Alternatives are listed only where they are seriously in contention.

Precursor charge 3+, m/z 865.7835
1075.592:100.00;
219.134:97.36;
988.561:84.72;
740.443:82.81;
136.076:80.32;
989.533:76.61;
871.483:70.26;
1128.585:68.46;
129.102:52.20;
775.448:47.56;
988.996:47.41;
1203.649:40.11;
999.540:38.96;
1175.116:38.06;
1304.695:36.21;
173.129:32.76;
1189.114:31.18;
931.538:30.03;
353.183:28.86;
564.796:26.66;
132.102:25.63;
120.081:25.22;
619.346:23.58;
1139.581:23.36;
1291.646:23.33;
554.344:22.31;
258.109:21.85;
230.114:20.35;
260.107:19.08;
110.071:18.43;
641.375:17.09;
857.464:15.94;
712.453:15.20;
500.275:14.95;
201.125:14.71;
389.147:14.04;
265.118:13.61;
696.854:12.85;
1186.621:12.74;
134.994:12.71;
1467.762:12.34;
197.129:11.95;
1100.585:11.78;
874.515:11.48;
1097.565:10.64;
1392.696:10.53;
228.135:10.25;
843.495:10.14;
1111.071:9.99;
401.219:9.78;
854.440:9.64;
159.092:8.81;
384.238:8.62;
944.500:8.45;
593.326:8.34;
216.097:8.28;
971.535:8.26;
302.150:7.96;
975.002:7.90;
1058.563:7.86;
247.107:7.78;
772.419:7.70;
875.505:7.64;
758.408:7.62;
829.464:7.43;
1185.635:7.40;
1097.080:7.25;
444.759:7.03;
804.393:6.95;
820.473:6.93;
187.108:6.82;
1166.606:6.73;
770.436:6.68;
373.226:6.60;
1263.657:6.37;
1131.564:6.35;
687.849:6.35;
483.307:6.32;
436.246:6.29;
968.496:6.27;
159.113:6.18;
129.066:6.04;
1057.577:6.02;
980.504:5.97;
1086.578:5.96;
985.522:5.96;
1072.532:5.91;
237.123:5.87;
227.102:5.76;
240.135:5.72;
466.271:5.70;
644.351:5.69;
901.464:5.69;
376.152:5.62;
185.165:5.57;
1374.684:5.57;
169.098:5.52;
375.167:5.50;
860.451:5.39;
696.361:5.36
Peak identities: [(132.102, "y1 +L"), (219.134, "y2 +S"), (619.346, "y6"), (775.448, "y7 +R"), (874.515, "y8 +V"), (931.538, "y9 +G"), (466.271, "y9++"), (988.561, "y10 +G"), (1075.592, "y11 +S"), (1203.649, "y12 +Q"), (1304.695, "y13 +T"), (1467.762, "y14 +Y"), (228.135, "b2 +VQ"), (384.238, "b3 +R"), (483.307, "b4 +V"), (554.344, "b5 +A"), (641.375, "b6 +S"), (740.443, "b7 +V"), (871.483, "b8 +M"), (436.246, "b8++"), (999.540, "b9 +Q"), (500.275, "b9++"), (1128.585, "b10 +E"), (564.796, "b10++"), (1291.646, "b11 +Y"), (1392.696, "b12 +T"), (696.854, "b12++"), (804.393, "b14++ +QS"), (988.996, "b18++"), (1111.071, "b20++ +PF"), (1139.581, "b21++ +G"), (1189.114, "b22++ +V"), (201.125, "y2-H2O"), (971.535, "y10-NH3"), (1057.577, "y11-H2O"), (1058.563, "y11-NH3"), (1185.635, "y12-H2O"), (1186.621, "y12-NH3"), (593.326, "y12-H2O++"), (1097.565, "y21-H2O++"), (1374.684, "b12-H2O"), (687.849, "b12-H2O++"), (712.453, "a7"), (1100.585, "a10"), (1263.657, "a11"), (159.113, "internal SV-CO"), (169.098, "internal SV-H2O"), (187.108, "internal SV"), (216.097, "internal QS"), (230.114, "internal TQ"), (237.123, "internal YT-CO"), (247.107, "internal YT-H2O"), (258.109, "internal QE"), (260.107, "internal MQ"), (265.118, "internal YT"), (302.150, "internal PFG"), (389.147, "internal MQE"), (401.219, "internal PFGV"), (120.081, "imm(F)"), (136.076, "imm(Y)")]
Peptide call: VQRVASVMQEYTQSGGVRPFGVSL - 99%
Intensity explained: 74%
Bonds covered: 21 of 23
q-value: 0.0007
Source protein: Proteasome subunit alpha type-2 (PSMA2, P25787)
Species: Homo sapiens
Observed mass: 2594.329 Da
Order taken from the database: V1-Q2, P19-F20

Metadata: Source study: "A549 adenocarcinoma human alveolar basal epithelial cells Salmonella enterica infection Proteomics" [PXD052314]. The study's record names Escherichia coli and Homo sapiens. The sample: strain: A549; material: cells. Proteolytic digestion was not part of the sample preparation. Instrument: Orbitrap Exploris 480; fragmentation: HCD.